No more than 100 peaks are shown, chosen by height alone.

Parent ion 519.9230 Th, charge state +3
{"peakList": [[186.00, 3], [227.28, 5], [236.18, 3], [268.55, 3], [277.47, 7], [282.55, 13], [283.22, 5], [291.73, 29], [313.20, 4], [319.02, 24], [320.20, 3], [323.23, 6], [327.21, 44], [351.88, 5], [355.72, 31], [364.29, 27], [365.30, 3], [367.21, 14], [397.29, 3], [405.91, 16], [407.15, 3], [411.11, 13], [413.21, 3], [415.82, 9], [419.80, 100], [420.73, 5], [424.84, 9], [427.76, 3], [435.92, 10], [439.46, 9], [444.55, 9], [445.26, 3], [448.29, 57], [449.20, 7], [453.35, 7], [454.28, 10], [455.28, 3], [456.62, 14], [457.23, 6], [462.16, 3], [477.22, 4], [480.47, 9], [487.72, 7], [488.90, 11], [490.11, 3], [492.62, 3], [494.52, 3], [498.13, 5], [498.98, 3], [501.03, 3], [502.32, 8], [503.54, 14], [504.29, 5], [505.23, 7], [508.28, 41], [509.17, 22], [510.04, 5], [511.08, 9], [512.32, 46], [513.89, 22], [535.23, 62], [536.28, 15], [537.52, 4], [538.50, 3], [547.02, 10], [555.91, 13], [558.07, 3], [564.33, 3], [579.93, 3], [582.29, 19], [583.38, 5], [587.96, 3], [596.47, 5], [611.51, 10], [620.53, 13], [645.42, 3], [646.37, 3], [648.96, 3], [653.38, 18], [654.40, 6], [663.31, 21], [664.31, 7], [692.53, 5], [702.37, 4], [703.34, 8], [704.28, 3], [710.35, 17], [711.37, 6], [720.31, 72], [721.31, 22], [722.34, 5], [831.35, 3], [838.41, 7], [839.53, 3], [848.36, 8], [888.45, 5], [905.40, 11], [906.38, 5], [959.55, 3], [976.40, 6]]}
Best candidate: (+229.16)-HSQAGQGQSEGSR
Est. probability: 0.99
Also possible: none close
Calculated mass: 1556.7494 Da
Matched intensity: 65%
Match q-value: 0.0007
From protein: Filaggrin (FLG, P20930)
Location: 925-937
Organism: Homo sapiens
Observed mass: 1556.747 Da
Residues whose order the peaks leave open: G11-R13
Peak assignments: 319.02 = y3, 535.23 = y5, 663.31 = y6, 720.31 = y7, 848.36 = y8, 424.84 = y8^2, 905.40 = y9, 976.40 = y10, 488.90 = y10^2, 367.21 = b1, 454.28 = b2, 582.29 = b3, 291.73 = b3^2, 653.38 = b4, 327.21 = b4^2, 710.35 = b5, 355.72 = b5^2, 838.41 = b6, 419.80 = b6^2, 512.32 = b8^2, 555.91 = b9^2, 620.53 = b10^2, 415.82 = y8-H2O^2, 564.33 = b3-H2O, 439.46 = b7-H2O^2, 611.51 = b10-H2O^2, 448.29 = y4 or b7^2, 513.89 = parent-H2O^3, 455.28 = b2+i, 536.28 = y5+i, 583.38 = b3+i, 654.40 = b4+i, 664.31 = y6+i, 711.37 = b5+i, 721.31 = y7+i, 839.53 = b6+i, 906.38 = y9+i

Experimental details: This one is from Homo sapiens. The sample: strain: SK-N-SH; material: cells; extract: streptavidin enrichment of probe-labelled proteins, tryptic peptides; fraction: fraction 1. Proteins were cut into peptides with trypsin. Note that the data were acquired on Orbitrap Fusion with CID fragmentation. The fragment scans are low resolution (about ±0.5 m/z).